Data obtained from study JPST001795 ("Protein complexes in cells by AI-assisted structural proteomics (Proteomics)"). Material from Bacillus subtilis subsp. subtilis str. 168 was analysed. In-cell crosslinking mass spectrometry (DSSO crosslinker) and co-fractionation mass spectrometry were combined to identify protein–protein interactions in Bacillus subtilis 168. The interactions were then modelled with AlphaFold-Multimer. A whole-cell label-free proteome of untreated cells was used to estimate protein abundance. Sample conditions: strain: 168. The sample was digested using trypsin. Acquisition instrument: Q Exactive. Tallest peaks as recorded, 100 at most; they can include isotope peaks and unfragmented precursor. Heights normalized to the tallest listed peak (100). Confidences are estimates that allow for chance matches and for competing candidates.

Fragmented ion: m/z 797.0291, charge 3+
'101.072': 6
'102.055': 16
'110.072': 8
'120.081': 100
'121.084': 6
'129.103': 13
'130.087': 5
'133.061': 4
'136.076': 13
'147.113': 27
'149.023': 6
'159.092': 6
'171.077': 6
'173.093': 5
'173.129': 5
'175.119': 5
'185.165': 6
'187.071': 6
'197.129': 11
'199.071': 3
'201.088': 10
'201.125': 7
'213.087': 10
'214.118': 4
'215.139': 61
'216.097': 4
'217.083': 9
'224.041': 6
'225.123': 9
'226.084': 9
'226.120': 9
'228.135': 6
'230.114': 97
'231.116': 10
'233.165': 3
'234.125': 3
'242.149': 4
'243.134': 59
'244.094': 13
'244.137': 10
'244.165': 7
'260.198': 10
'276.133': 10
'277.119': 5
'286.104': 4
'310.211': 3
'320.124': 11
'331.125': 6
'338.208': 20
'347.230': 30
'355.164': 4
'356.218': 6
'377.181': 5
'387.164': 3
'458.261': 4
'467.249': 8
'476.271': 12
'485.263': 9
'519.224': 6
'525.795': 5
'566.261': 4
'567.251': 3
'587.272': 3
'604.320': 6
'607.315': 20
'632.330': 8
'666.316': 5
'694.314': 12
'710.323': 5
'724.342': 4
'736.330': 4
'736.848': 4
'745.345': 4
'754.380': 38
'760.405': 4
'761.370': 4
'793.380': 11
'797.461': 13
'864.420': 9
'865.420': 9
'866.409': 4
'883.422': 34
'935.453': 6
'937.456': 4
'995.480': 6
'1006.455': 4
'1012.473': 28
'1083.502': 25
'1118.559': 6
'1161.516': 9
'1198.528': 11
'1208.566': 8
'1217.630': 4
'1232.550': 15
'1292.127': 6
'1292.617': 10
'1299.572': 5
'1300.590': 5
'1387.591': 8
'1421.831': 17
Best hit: EILEFQNESTDAEEFMESLK 0.99
Modifications: none; Chemical formula: C103H157N23O40S; Theoretical neutral mass: 2388.0679 Da; Precursor error: -1.0 ppm; Explained intensity: 60%; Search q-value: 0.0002; Protein match: GTP pyrophosphokinase (relA, O54408); Species: Bacillus subtilis; Observed mass: 2388.065 Da; Order not shown by the fragments: E1-I2, Q6-S9
Peak assignments:
147.113: y1
260.198: y2
347.230: y3
476.271: y4
607.315: y5
754.380: y6
883.422: y7
1012.473: y8
1083.502: y9
1198.528: y10
1299.572: y11
243.134: b2
356.218: b3
485.263: b4
632.330: b5
129.103: y1-H2O
130.087: y1-NH3
458.261: y4-H2O
865.420: y7-H2O
225.123: b2-H2O
338.208: b3-H2O
467.249: b4-H2O
102.055: a1
215.139: a2
173.093: int AE-CO
173.129: int SL-CO
187.071: int DA
199.071: int ES-H2O
201.088: int AE
201.125: int SL
216.097: int NE-CO
217.083: int ES
226.084: int NE-H2O
244.094: int NE
276.133: int FQ
277.119: int EF
331.125: int NES
101.072: immonium Q
120.081: immonium F
121.084: immonium F isotope
244.137: b2 isotope